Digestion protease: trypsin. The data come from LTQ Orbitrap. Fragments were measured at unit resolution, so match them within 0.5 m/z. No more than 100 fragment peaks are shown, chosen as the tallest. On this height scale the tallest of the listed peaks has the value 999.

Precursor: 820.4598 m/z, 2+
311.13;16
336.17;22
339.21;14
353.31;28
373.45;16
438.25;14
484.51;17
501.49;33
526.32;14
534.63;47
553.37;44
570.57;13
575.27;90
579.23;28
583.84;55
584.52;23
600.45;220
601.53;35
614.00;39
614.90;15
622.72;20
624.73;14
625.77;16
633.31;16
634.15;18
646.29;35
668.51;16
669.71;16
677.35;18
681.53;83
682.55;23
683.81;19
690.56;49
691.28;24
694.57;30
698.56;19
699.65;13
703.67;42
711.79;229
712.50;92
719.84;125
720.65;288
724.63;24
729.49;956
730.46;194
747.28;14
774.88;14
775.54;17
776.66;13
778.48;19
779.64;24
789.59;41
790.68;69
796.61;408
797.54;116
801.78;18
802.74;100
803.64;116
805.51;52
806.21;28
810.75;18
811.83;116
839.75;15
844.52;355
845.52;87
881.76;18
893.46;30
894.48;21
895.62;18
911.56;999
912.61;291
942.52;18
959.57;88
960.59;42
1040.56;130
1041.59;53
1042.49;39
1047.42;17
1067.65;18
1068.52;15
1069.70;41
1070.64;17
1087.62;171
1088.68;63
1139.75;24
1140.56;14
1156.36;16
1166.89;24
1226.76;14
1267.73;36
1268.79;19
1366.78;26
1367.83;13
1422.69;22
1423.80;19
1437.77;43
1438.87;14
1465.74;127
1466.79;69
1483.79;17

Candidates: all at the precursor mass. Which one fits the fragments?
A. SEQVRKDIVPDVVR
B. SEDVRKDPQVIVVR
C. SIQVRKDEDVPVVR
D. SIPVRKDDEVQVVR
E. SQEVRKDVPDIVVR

Candidate D: SIPVRKDDEVQVVR. Matched b and y fragment ions: 13 for A, 10 for B, 10 for C, 22 for D and 15 for E.

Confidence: confident
Identified fragments: 911.56 (b8), 729.49 (y6), 796.61 (b7), 844.52 (y7), 912.61 (b8 M+1), 720.65 (y12(2+)), 600.45 (y5), 730.46 (y6 M+1), 1087.62 (y9), 1040.56 (b9), 1465.74 (b13), 811.83 (p-18(2+)), 797.54 (b7 M+1), 712.50 (y6-17), 959.57 (y8), 845.52 (y7 M+1), 681.53 (b6), 1466.79 (b13 M+1), 1088.68 (y9 M+1), 1041.59 (b9 M+1), 553.37 (b5), 960.59 (y8 M+1), 1069.70 (y9-18), 1267.73 (b11), 601.53 (y5 M+1), 501.49 (y4), 893.46 (b8-18), 1366.78 (b12), 779.64 (b7-17), 1139.75 (b10), 682.55 (b6 M+1), 1268.79 (b11 M+1), 1140.56 (b10 M+1), 1367.83 (b12 M+1)